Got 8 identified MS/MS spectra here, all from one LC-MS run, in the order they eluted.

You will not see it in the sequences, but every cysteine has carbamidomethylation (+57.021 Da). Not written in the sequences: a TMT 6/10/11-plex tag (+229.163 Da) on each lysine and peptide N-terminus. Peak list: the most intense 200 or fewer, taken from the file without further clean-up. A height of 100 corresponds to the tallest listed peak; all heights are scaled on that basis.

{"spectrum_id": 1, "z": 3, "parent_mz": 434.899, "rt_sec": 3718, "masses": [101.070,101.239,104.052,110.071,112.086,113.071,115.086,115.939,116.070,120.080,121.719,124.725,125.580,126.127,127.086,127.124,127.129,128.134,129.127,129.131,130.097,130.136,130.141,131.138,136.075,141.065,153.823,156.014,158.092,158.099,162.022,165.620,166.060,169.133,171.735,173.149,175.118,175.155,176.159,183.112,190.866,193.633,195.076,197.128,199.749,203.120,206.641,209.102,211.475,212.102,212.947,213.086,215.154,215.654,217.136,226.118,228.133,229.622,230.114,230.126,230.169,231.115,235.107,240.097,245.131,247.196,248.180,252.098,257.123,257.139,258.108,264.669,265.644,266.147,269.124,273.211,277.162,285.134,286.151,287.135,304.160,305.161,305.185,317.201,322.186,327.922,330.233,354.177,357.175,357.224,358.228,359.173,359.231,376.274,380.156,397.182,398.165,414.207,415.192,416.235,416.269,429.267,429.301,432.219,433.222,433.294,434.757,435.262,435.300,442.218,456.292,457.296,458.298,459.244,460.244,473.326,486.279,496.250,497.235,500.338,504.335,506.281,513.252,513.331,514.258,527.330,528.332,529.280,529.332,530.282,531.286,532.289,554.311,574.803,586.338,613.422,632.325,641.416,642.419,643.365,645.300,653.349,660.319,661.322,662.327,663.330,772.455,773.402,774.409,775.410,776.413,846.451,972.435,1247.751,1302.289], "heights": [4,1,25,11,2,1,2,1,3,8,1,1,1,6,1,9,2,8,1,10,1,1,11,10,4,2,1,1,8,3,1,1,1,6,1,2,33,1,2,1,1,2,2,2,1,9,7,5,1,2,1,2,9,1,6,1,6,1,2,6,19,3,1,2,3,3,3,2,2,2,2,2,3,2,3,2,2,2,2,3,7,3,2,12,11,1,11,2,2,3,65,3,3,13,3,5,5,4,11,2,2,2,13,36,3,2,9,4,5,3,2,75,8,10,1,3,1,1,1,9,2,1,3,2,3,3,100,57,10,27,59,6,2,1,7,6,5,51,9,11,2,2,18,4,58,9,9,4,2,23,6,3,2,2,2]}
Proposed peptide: SPDMLAHFR - high
Calculated mass: 1301.6753 Da
Explained peaks: 104.052 Imm-M, 110.071 Imm-H, 112.086 Imm-R-17, 120.080 Imm-F, 126.127 reporter, 127.124 reporter, 127.129 reporter, 128.134 reporter, 129.127 reporter, 129.131 reporter, 130.136 reporter, 130.141 reporter, 131.138 reporter, 158.092 y1-17, 175.118 y1, 230.126 y3(2+), 230.169 intact tag, 265.644 y4(2+), 266.147 y4(2+) 13C, 317.201 b1, 322.186 y2, 442.218 y3-17, 459.244 y3, 460.244 y3 13C, 513.252 y4-17, 529.280 b3, 530.282 b3 13C, 632.325 a4, 643.365 y5, 660.319 b4, 661.322 b4 13C, 773.402 b5, 774.409 b5 13C

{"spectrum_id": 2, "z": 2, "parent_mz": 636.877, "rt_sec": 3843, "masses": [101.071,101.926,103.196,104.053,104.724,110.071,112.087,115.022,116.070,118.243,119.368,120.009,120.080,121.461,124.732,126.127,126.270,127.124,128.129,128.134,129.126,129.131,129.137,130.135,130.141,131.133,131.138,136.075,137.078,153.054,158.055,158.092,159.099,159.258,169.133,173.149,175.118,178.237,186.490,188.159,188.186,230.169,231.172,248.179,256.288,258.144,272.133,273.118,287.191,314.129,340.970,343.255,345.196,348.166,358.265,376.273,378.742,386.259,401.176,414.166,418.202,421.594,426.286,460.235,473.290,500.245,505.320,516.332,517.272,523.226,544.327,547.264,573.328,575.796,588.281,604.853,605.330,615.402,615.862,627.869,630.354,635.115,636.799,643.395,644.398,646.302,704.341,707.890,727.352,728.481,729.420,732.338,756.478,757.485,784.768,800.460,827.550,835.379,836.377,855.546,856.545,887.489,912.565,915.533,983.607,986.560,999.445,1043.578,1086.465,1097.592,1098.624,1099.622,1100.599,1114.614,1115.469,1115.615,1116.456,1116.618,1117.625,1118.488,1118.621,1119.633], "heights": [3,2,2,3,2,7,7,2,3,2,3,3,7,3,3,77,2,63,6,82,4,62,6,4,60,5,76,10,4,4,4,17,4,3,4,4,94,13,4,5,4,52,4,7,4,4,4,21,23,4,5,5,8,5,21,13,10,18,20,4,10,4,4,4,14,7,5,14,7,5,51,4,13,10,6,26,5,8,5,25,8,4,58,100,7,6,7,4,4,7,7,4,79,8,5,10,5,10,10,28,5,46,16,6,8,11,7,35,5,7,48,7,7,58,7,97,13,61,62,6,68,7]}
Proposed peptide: GVSAVIVGADR - high
Calculated mass: 1271.7400 Da
Explained peaks: 112.087 Imm-R-17, 126.127 reporter, 127.124 reporter, 128.129 reporter, 128.134 reporter, 129.126 reporter, 129.131 reporter, 129.137 reporter, 130.135 reporter, 130.141 reporter, 131.133 reporter, 131.138 reporter, 158.092 y1-17, 175.118 y1, 230.169 intact tag, 231.172 intact tag 13C, 258.144 int. VSA, 272.133 y2-18, 273.118 y2-17, 287.191 b1, 358.265 a2, 386.259 b2, 401.176 y4-17, 418.202 y4, 473.290 b3, 500.245 y5-17, 516.332 a4, 517.272 y5, 544.327 b4, 615.402 a5, 627.869 p-18(2+), 630.354 y6, 643.395 b5, 644.398 b5 13C, 728.481 a6, 729.420 y7, 756.478 b6, 757.485 b6 13C, 800.460 y8, 827.550 a7, 855.546 b7, 856.545 b7 13C, 887.489 y9, 912.565 b8, 983.607 b9, 986.560 y10, 1098.624 b10, 1099.622 b10 13C

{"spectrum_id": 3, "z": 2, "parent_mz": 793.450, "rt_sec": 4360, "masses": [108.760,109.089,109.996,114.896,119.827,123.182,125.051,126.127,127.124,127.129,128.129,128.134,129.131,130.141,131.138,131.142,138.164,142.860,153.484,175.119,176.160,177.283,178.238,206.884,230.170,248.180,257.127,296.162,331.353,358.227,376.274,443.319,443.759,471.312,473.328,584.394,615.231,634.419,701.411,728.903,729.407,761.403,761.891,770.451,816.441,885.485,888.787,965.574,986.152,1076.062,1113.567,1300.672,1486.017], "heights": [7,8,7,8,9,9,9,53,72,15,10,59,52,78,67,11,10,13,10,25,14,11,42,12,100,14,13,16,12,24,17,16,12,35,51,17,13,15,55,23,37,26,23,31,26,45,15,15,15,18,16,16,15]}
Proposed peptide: AGLLADDGGNPK - high
Calculated mass: 1584.8877 Da
Explained peaks: 126.127 reporter, 127.124 reporter, 127.129 reporter, 128.129 reporter, 128.134 reporter, 129.131 reporter, 130.141 reporter, 131.138 reporter, 131.142 reporter, 230.170 intact tag, 358.227 b2, 376.274 y1, 443.319 a3, 471.312 b3, 473.328 y2, 584.394 b4, 701.411 y5, 770.451 b6, 816.441 y6, 885.485 b7, 1113.567 b10

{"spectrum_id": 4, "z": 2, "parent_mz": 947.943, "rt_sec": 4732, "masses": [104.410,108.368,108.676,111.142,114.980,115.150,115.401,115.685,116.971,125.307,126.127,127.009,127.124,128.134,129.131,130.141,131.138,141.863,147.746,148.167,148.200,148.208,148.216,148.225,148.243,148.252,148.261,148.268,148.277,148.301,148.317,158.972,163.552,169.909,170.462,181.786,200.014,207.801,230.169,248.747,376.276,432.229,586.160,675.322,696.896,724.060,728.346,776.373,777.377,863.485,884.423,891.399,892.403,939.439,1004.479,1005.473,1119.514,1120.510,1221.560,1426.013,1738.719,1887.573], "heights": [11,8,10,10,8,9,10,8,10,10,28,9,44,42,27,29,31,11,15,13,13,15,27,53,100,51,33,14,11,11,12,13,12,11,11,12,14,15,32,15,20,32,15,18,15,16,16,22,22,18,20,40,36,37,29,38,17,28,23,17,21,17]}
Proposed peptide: SDGTWDVETPQGSMR - fairly high
Calculated mass: 1893.8730 Da
Explained peaks: 126.127 reporter, 127.124 reporter, 128.134 reporter, 129.131 reporter, 130.141 reporter, 131.138 reporter, 230.169 intact tag, 432.229 b2, 675.322 y6, 776.373 b5, 777.377 b5 13C, 891.399 b6, 892.403 b6 13C, 939.439 p-17(2+), 1004.479 y9, 1119.514 b8

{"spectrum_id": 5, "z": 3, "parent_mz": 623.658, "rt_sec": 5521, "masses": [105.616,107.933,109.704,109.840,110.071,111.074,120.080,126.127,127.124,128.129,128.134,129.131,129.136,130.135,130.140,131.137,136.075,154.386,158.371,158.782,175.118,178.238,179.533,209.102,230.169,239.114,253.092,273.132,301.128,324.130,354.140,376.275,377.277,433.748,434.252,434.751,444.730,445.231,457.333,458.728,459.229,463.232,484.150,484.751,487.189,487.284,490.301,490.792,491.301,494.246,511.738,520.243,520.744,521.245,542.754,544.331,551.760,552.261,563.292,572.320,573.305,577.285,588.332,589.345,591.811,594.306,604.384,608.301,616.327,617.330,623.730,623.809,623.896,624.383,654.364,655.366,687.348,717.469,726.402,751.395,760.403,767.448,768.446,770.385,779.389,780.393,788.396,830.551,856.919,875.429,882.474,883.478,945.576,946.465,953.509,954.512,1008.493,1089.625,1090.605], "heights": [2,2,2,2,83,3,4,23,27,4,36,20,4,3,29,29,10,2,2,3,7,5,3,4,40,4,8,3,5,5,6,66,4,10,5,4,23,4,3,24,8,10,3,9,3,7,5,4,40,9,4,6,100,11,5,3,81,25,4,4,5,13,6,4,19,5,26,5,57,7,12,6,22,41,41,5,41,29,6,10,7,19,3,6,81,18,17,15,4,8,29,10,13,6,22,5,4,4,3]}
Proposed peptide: WAEYHADIYDK - high
Calculated mass: 1867.9510 Da
Explained peaks: 110.071 Imm-H, 111.074 Imm-H 13C, 126.127 reporter, 127.124 reporter, 128.129 reporter, 128.134 reporter, 129.131 reporter, 129.136 reporter, 130.135 reporter, 130.140 reporter, 131.137 reporter, 136.075 Imm-Y, 209.102 int. HA, 230.169 intact tag, 273.132 int. YH-28, 301.128 int. YH, 324.130 int. HAD, 376.275 y1, 377.277 y1 13C, 458.728 b5(2+), 459.229 b5(2+) 13C, 487.189 int. YHAD, 487.284 b2, 491.301 y2, 494.246 b6(2+), 542.754 b7-18(2+), 551.760 b7(2+), 552.261 b7(2+) 13C, 588.332 a3, 608.301 b8(2+), 616.327 b3, 617.330 b3 13C, 654.364 y3, 655.366 y3 13C, 751.395 a4, 767.448 y4, 768.446 y4 13C, 779.389 b4, 780.393 b4 13C, 882.474 y5, 883.478 y5 13C, 953.509 y6, 954.512 y6 13C
Probable second peptide in the scan: GGEVDTHDILLDK (3+), giving 572.320 b4, 604.384 y3, 687.348 b5, 717.469 y4, 788.396 b6, 830.551 y5, 945.576 y6

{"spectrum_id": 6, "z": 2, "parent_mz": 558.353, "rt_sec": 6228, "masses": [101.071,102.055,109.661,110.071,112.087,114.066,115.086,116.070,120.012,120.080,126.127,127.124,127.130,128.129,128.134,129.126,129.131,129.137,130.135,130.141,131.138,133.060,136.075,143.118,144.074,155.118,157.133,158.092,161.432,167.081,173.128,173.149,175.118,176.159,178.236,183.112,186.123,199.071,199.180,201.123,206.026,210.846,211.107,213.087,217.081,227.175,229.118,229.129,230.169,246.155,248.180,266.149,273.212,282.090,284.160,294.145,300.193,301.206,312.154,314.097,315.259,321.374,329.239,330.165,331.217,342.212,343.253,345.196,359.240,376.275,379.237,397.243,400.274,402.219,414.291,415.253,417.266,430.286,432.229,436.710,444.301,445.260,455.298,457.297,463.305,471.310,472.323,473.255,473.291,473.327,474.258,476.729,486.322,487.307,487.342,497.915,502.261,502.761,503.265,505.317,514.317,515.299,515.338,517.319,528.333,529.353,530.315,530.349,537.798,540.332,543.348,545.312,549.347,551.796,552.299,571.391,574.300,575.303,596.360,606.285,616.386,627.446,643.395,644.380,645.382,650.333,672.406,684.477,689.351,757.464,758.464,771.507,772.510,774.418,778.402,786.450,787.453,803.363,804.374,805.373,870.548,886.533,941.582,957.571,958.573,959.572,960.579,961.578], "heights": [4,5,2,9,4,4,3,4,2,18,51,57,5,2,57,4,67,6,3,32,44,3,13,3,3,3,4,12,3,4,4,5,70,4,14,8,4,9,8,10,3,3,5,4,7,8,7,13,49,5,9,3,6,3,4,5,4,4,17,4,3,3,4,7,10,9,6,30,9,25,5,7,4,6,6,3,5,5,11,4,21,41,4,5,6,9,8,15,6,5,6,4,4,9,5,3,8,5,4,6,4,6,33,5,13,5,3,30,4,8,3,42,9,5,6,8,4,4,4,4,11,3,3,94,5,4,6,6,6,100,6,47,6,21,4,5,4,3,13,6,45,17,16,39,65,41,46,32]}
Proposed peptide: DSLVLLAR - high
Calculated mass: 1114.6913 Da
Explained peaks: 112.087 Imm-R-17, 126.127 reporter, 127.124 reporter, 127.130 reporter, 128.129 reporter, 128.134 reporter, 129.126 reporter, 129.131 reporter, 129.137 reporter, 130.135 reporter, 130.141 reporter, 131.138 reporter, 158.092 y1-17, 175.118 y1, 229.129 y2-17, 230.169 intact tag, 246.155 y2, 300.193 int. SLV, 342.212 y3-17, 345.196 b1, 359.240 y3, 432.229 b2, 455.298 y4-17, 472.323 y4, 473.327 y4 13C, 517.319 a3, 545.312 b3, 549.347 p-18(2+), 571.391 y5, 616.386 a4, 644.380 b4, 645.382 b4 13C, 684.477 y6, 757.464 b5, 758.464 b5 13C, 771.507 y7, 772.510 y7 13C, 870.548 b6, 941.582 b7

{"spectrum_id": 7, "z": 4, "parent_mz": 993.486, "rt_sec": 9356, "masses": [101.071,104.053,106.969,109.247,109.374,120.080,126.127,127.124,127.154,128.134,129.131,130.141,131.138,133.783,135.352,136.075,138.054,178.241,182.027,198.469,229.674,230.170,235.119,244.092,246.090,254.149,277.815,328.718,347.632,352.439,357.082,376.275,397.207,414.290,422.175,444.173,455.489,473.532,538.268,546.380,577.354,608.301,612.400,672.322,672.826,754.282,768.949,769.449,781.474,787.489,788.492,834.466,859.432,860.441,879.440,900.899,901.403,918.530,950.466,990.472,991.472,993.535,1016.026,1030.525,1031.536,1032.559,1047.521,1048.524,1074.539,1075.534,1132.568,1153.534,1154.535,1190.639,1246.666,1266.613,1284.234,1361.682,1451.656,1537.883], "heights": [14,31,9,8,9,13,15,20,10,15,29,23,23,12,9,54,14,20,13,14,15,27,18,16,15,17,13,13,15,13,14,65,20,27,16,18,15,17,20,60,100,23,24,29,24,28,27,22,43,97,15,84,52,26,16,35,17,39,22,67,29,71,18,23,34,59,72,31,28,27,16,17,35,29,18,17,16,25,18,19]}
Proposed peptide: ALYPLMNVDDLYGTLYVPHDGTMDPAGTCTALTR - fairly high
Calculated mass: 3969.9154 Da
Explained peaks: 104.053 Imm-M, 126.127 reporter, 127.124 reporter, 128.134 reporter, 129.131 reporter, 130.141 reporter, 131.138 reporter, 136.075 Imm-Y, 230.170 intact tag, 414.290 b2, 444.173 int. NVDD, 577.354 b3, 787.489 b5, 788.492 b5 13C, 879.440 y8, 900.899 y17(2+), 901.403 y17(2+) 13C, 918.530 b6, 950.466 y9, 1047.521 y10, 1048.524 y10 13C, 1246.666 b9, 1361.682 b10, 1451.656 y14

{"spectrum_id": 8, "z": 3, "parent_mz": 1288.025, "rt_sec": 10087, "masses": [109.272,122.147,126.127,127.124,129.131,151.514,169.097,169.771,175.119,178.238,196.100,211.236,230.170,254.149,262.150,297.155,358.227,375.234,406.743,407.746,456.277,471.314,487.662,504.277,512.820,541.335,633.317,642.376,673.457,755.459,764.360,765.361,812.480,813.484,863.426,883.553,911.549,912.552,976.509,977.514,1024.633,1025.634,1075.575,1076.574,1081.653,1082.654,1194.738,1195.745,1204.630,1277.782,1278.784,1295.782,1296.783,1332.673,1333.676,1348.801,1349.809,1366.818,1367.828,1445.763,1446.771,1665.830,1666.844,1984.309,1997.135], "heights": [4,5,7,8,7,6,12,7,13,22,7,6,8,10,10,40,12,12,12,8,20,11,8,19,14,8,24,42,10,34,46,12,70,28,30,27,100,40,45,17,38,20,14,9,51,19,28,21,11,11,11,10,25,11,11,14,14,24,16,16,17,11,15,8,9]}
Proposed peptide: QLGNLGVLGITAPAQYGGSGLGYLEQVLVMEEISR - high
Calculated mass: 3861.0549 Da
Explained peaks: 126.127 reporter, 127.124 reporter, 129.131 reporter, 169.097 int. AP, 175.119 y1, 230.170 intact tag, 262.150 y2, 297.155 int. PAQ, 358.227 b1, 375.234 y3, 471.314 b2, 504.277 y4, 633.317 y5, 642.376 b4, 755.459 b5, 764.360 y6, 765.361 y6 13C, 812.480 b6, 813.484 b6 13C, 863.426 y7, 883.553 a7, 911.549 b7, 912.552 b7 13C, 976.509 y8, 977.514 y8 13C, 1024.633 b8, 1025.634 b8 13C, 1075.575 y9, 1076.574 y9 13C, 1081.653 b9, 1082.654 b9 13C, 1194.738 b10, 1195.745 b10 13C, 1277.782 b11-18, 1278.784 b11-18 13C, 1295.782 b11, 1332.673 y11, 1333.676 y11 13C, 1348.801 b12-18, 1349.809 b12-18 13C, 1366.818 b12, 1367.828 b12 13C, 1445.763 y12, 1446.771 y12 13C

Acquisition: The sample was obtained from Felis catus. The protease used was trypsin. Mass spectrometer: Orbitrap Fusion Lumos.